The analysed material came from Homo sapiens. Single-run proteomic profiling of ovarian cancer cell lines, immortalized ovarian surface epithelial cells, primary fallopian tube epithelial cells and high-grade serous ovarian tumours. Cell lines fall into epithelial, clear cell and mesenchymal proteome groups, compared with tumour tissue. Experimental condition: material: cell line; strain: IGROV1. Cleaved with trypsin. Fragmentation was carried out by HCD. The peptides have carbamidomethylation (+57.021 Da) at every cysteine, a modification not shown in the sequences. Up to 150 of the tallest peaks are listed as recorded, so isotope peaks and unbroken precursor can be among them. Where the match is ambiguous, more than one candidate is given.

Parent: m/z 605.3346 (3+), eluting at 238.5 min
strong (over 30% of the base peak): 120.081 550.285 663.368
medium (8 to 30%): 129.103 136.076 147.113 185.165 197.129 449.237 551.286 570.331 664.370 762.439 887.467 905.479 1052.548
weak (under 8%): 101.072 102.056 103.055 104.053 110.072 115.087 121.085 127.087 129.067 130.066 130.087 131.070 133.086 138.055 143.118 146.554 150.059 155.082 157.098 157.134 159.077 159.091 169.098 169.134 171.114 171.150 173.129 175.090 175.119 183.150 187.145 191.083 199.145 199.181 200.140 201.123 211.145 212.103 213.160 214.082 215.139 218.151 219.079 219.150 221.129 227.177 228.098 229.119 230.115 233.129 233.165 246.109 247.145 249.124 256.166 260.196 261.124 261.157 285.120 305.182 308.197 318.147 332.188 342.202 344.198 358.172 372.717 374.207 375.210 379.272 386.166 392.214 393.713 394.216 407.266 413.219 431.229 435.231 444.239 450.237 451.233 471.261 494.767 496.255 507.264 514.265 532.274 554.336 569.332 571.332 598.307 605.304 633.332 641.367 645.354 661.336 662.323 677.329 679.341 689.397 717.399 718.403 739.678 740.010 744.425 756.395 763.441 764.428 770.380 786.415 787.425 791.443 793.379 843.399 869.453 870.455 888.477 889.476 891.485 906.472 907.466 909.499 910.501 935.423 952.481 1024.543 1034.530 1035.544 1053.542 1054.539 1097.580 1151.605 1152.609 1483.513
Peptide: YPLPVFSTFVLTGSSAK
Match confidence: almost certain, 99%
Formula: C87H132N18O24; Monoisotopic mass: 1812.9662 Da; Explained intensity: 76%; Source protein: DENN domain-containing protein 4C (DENND4C, Q5VZ89); Position in protein: 250-266; Organism: Homo sapiens
Fragment assignments:
- immonium F, 120.081
- immonium F isotope, 121.085
- y(1)-H2O, 129.103
- y(1)-NH3, 130.087
- immonium Y, 136.076
- y(1), 147.113
- internal-TG, 159.077
- internal-PV-CO, 169.134
- internal-PL-CO, 183.150
- internal-VL-CO, 185.165
- internal-LT-CO, 187.145
- internal-PV, 197.129
- y(2)-H2O, 200.140
- y(2)-NH3, 201.123
- internal-PL, 211.145
- internal-VL, 213.160
- internal-LT, 215.139
- y(2), 218.151
- internal-VF-CO, 219.150
- internal-TF-CO, 221.129
- internal-TGS-H2O, 228.098
- a(2), 233.129
- internal-TGS, 246.109
- internal-VF, 247.145
- internal-TF, 249.124
- b(2), 261.124
- y(3), 305.182
- internal-PLP, 308.197
- y(7) 2+, 332.188
- internal-PVF, 344.198
- y(8)-H2O 2+, 372.717
- b(3), 374.207
- b(3) isotope, 375.210
- y(4), 392.214
- internal-PLPV, 407.266
- y(5)-H2O, 431.229
- y(5), 449.237
- y(5) isotope, 450.237
- b(4), 471.261
- y(6)-H2O, 532.274
- y(6), 550.285
- y(6) isotope, 551.286
- internal-PLPVF, 554.336
- b(5), 570.331
- b(5) isotope, 571.332
- internal-PLPVFS, 641.367
- y(7)-H2O, 645.354
- y(7), 663.368
- y(7) isotope, 664.370
- b(6), 717.399
- b(6) isotope, 718.403
- y(8)-H2O, 744.425
- y(8), 762.439
- y(8) isotope, 763.441
- b(7)-H2O, 786.415
- b(7)-H2O isotope, 787.425
- b(8)-H2O, 887.467
- b(8)-H2O isotope, 888.477
- b(8)-H2O 2nd isotope, 889.476
- b(8), 905.479
- y(9), 909.499
- y(9) isotope, 910.501
- b(9)-H2O, 1034.530
- b(9), 1052.548
- b(9) isotope, 1053.542
- b(9) 2nd isotope, 1054.539
- y(11), 1097.580